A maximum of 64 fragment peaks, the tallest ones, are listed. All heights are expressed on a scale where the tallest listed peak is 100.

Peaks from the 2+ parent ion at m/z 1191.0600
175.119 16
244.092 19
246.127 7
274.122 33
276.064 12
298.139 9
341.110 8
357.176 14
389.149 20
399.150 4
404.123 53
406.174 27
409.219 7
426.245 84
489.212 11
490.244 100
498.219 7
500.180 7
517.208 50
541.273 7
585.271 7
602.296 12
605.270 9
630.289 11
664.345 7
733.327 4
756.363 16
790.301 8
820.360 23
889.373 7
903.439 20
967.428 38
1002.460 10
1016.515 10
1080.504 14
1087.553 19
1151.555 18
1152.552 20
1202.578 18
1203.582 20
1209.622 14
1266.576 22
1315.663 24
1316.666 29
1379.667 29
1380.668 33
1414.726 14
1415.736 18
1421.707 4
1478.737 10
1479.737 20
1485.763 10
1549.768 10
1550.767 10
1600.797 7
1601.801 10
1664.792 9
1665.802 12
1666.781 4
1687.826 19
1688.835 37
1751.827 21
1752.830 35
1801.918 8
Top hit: IC[Carbamidomethyl]DQISDAVLDAIFSQDPM[Oxidation]AR
Conf.: 99%
Competing matches: -
Modified residues: carbamidomethylation on C2 and oxidation on M19
Chemical formula: C100H161N27O36S2
Protein's organism: Acetivibrio thermocellus
Neutral mass: 2380.105 Da
Annotated peaks: y(4) (490.244) | y(4)-CH4SO (426.245) | int. C[Carbamidomethyl]DQ (404.123) | b(4) (517.208) | y(8) (967.428) | y(16)-CH4SO M+1 (1688.835) | y(16) M+1 (1752.830) | y(12) M+1 (1380.668) | b(2) (274.122) | y(12)-CH4SO M+1 (1316.666) | y(12) (1379.667) | y(12)-CH4SO (1315.663) | y(7) (820.360) | y(11) (1266.576) | y(16) (1751.827) | b(3) (389.149) | y(10) M+1 (1152.552) | y(11)-CH4SO M+1 (1203.582) | y(16)-CH4SO (1687.826) | y(10)-CH4SO (1087.553) | y(11)-CH4SO (1202.578) | y(13)-CH4SO M+1 (1415.736) | y(10) (1151.555) | y(7)-CH4SO (756.363) | y(1) (175.119) | y(13)-CH4SO (1414.726) | int. DQI (357.176) | y(9) (1080.504) | a(5) (602.296) | y(15) M+1 (1665.802) | b(5) (630.289) | a(4) (489.212) | y(13) (1478.737) | y(14)-CH4SO (1485.763) | y(14) M+1 (1550.767) | b(9) (1002.460) | y(9)-CH4SO (1016.515) | y(14) (1549.768) | y(15)-CH4SO M+1 (1601.801) | y(5) (605.270) | y(15) (1664.792) | a(2) (246.127) | b(4)-NH3 (500.180) | y(15)-CH4SO (1600.797) | y(5)-CH4SO (541.273) | y(6) (733.327)

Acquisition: Sample conditions: organism: SEM1b microbial consortium (Ruminiclostridium thermocellum, Coprothermobacter proteolyticus, Methanothermobacter thermautotrophicus and others); material: cells from culture; medium: spruce cellulose medium; time: 13 h. The proteins underwent trypsin digestion. Spectra were recorded on Q Exactive using HCD fragmentation.